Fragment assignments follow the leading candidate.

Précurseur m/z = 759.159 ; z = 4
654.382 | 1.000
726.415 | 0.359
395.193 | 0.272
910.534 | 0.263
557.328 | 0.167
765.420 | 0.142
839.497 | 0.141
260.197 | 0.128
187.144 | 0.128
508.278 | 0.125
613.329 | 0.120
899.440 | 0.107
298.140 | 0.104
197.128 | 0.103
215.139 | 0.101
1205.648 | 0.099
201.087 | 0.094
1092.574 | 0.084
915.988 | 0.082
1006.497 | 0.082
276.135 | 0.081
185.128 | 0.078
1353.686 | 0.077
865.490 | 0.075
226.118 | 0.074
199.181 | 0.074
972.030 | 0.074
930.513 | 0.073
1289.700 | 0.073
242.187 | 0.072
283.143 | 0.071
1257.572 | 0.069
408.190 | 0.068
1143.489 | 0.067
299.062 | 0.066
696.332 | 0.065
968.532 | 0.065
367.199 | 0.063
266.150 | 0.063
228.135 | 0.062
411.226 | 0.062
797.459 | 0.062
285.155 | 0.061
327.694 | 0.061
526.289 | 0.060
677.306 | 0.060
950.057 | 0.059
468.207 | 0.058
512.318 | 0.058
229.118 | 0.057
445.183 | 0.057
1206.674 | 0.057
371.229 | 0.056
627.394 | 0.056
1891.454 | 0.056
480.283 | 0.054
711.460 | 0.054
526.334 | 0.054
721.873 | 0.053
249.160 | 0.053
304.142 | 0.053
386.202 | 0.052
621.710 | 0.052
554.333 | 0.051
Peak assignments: 260.197 is y2, 557.328 is y5, 654.382 is y6, 327.694 is y6++, 1092.574 is y9, 1205.648 is y10, 201.087 is b2, 613.329 is b6, 726.415 is b7, 839.497 is b8, 910.534 is b9, 512.318 is b10++, 242.187 is y2-H2O, 371.229 is y3-H2O, 765.420 is y7-NH3, 185.128 is internal LA, 187.144 is internal LT-CO, 197.128 is internal LT-H2O, 215.139 is internal LT, 226.118 is internal QP, 228.135 is internal NL, 266.150 is internal PPA, 276.135 is internal FQ, 285.155 is internal GNL, 298.140 is internal PAE, 395.193 is internal PPAE, 411.226 is internal PAEI, 445.183 is internal GYSH, 508.278 is internal PPAEI
First choice: AELKGNLLALTLGYSHM[Oxidation]IYFQPPAEIK
Assignment confidence: very likely
Calculated monoisotopic mass: 3032.6045 Da | Bond coverage: 11 of 26 | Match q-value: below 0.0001 | Protein match: Large ribosomal subunit protein uL6 (rplF, Q8KAI6) | Order not shown by the fragments: A1-E2, L3-N6, T11-M17, Y19-Q21, P23-E25, I26-K27

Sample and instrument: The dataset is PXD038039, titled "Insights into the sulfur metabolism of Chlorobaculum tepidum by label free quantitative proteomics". Species sampled: Chlorobaculum tepidum TLS. Sample details: material: whole cell lysate; time: 40 hours post incubation. Cleaved with trypsin. Fragmentation mode: HCD.